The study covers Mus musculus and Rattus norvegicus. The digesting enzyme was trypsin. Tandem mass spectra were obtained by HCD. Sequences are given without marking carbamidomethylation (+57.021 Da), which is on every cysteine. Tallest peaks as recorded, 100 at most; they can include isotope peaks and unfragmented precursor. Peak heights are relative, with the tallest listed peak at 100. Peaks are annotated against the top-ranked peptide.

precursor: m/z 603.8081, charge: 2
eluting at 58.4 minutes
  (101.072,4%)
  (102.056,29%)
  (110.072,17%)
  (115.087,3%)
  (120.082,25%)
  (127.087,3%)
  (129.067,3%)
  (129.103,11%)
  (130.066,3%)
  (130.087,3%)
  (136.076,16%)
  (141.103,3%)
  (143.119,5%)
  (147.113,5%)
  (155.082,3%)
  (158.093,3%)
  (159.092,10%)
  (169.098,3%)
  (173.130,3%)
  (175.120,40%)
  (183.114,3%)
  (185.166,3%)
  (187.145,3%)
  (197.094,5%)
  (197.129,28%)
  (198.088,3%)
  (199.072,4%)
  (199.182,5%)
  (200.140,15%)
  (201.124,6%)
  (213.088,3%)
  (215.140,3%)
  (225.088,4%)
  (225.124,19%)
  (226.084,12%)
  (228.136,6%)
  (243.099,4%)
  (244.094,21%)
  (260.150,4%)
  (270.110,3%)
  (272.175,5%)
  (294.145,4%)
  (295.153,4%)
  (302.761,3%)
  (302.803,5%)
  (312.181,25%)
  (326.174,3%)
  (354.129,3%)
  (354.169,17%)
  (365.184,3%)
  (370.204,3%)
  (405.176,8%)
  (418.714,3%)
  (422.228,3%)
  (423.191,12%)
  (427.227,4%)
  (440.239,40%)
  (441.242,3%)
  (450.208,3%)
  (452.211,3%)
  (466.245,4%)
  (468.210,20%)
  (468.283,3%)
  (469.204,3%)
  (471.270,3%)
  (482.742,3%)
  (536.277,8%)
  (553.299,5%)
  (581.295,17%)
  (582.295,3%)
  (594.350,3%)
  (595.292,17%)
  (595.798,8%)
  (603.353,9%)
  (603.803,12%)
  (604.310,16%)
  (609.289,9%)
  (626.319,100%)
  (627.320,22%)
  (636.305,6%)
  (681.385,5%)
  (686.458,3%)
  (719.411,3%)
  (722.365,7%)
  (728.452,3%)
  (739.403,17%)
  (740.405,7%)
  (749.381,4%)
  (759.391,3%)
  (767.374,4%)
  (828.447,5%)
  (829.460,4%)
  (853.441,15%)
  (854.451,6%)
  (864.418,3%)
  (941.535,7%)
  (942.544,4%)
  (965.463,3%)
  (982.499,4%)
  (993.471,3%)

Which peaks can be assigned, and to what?
175.120: y1 | 312.181: y2 | 440.239: y3 | 626.319: y4 | 739.403: y5 | 370.204: y5 2+ | 853.441: y6 | 427.227: y6 2+ | 982.499: y7 | 225.124: b2 | 354.169: b3 | 468.210: b4 | 581.295: b5 | 767.374: b6 | 158.093: y1-NH3 | 295.153: y2-NH3 | 422.228: y3-H2O | 609.289: y4-NH3 | 418.714: y6-NH3 2+ | 965.463: y7-NH3 | 482.742: y7-H2O 2+ | 197.129: a2 | 326.174: a3 | 553.299: a5 | 595.292: prec-NH3 2+ | 603.803: prec 2+ | 200.140: int. NI-CO | 226.084: int. EN-H2O | 228.136: int. NI | 244.094: int. EN | 101.072: Imm-Q | 102.056: Imm-E | 110.072: Imm-H | 159.092: Imm-W | 441.242: y3 isotope | 582.295: b5 isotope | 595.798: prec-NH3 2+ isotope | 604.310: prec 2+ isotope | 627.320: y4 isotope | 740.405: y5 isotope | 854.451: y6 isotope

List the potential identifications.
[Gln->pyro-Glu]-QLENIWQHR - almost certain, 99%